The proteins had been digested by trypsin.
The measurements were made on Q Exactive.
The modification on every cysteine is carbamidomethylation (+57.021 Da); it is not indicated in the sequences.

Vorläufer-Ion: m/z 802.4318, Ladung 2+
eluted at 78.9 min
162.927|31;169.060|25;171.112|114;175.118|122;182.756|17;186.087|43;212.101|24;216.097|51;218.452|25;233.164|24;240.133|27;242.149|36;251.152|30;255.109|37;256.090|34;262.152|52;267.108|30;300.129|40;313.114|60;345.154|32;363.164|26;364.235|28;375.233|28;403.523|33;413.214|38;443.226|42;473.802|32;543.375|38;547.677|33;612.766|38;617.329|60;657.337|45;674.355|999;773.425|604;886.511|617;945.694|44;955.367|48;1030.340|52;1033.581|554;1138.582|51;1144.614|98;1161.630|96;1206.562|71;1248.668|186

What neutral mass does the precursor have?
It comes to 1602.849 Da, via (m/z − 1.00728) × 2.

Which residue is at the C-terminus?
R, arginine.

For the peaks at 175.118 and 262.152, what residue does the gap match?
The observed gap, 87.034, agrees with the residue mass of serine (S), 87.032.

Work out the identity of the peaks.
m/z 171.112: b2
m/z 175.118: y1
m/z 186.087: internal-AN
m/z 216.097: internal-SQ
m/z 242.149: b3
m/z 262.152: y2
m/z 300.129: internal-GNQ
m/z 345.154: internal-SQF-H2O
m/z 363.164: internal-SQF
m/z 375.233: y3
m/z 413.214: internal-GNQL
m/z 443.226: b5
m/z 617.329: y5
m/z 657.337: y6-NH3
m/z 674.355: y6
m/z 773.425: y7
m/z 886.511: y8
m/z 1033.581: y9
m/z 1144.614: y10-NH3
m/z 1161.630: y10
m/z 1248.668: y11

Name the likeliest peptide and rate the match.
GLANSQFLVGNQLSR
Estimated probability: 0.99

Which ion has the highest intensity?
The ion y6 accounts for m/z 674.355: the last 6 residues (GNQLSR), charge 1+.